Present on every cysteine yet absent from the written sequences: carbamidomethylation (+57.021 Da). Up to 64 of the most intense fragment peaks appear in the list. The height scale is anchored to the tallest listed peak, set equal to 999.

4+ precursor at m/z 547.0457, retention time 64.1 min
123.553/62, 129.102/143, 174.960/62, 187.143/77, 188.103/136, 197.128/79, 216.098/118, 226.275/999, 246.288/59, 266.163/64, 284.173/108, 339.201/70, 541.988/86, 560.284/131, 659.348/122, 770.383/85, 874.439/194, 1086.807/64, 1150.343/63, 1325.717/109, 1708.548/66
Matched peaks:
  284.173 y2
  560.284 y4
  659.348 y5
  874.439 y7
  1325.717 y11
  216.098 b2
  129.102 y1-H2O
  266.163 y2-H2O
  770.383 y6-NH3
  188.103 a2
  339.201 int(PIQ)
Candidate: NTLSNTTKPIQISQVFEHK
Posterior probability: 90%
Modifications: none | Molecular formula: C96H157N27O31 | Theoretical neutral mass: 2184.1539 Da | Precursor mass error: -0.1 ppm | Intensity explained: 44% | Bonds covered: 6 of 18 | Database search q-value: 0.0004 | From protein: DNA-directed RNA polymerase subunit beta'' (rpoC2, Q7PCJ6) | Residues: 2967-2985 | Observed mass: 2184.154 Da | Order not shown by the fragments: N1-T2, L3-K8, P9-I12, S13-Q14, F16-E17, H18-K19

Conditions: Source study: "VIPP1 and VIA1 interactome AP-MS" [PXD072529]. Organisms in this study: Synechocystis sp. PCC 6803 and Chlamydomonas reinhardtii. Experimental condition: extract: co-immunoprecipitation eluate, in-gel trypsin digest. The digesting enzyme was trypsin. How were the ions fragmented? By HCD.